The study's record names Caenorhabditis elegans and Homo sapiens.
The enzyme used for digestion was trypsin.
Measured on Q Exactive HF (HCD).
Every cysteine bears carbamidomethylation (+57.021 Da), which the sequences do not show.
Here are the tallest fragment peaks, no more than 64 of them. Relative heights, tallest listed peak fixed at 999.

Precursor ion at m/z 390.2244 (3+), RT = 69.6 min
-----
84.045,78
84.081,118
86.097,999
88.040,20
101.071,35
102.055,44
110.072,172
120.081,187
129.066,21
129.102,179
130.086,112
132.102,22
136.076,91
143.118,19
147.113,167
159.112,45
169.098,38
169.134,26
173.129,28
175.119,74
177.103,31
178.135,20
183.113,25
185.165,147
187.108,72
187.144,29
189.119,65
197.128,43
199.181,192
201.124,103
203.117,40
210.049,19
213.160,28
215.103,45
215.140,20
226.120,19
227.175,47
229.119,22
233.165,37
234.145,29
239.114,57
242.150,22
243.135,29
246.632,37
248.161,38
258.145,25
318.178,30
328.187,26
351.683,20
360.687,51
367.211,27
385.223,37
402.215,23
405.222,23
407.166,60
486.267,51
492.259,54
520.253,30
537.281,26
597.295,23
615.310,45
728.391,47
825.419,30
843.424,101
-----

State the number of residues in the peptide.
A total of 10 residues.

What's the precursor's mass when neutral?
The neutral mass is 1167.651 Da, from (m/z − 1.00728) × 3.

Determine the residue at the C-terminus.
Lysine (K)

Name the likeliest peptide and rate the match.
ILVDLETHTK
Reliability: high
Runners-up: n/a

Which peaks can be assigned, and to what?
84.05 is imm E-H2O | 84.08 is imm K-NH3 | 86.10 is imm L/I | 88.04 is imm D | 102.06 is imm E | 110.07 is imm H | 129.10 is y1-H2O | 130.09 is y1-NH3 | 147.11 is y1 | 185.17 is int. LV-CO | 187.11 is int. VD-CO | 199.18 is a2 | 201.12 is int. DL-CO | 213.16 is int. LV | 215.10 is int. VD | 215.14 is int. LE-CO | 227.18 is b2 | 229.12 is int. DL | 239.11 is int. TH | 243.14 is int. LE | 248.16 is y2 | 328.19 is int. LVD | 367.21 is y3-H2O | 385.22 is y3 | 486.27 is y4 | 597.30 is y5-H2O | 615.31 is y5 | 728.39 is y6 | 825.42 is y7-H2O | 843.42 is y7

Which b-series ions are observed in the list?
b2.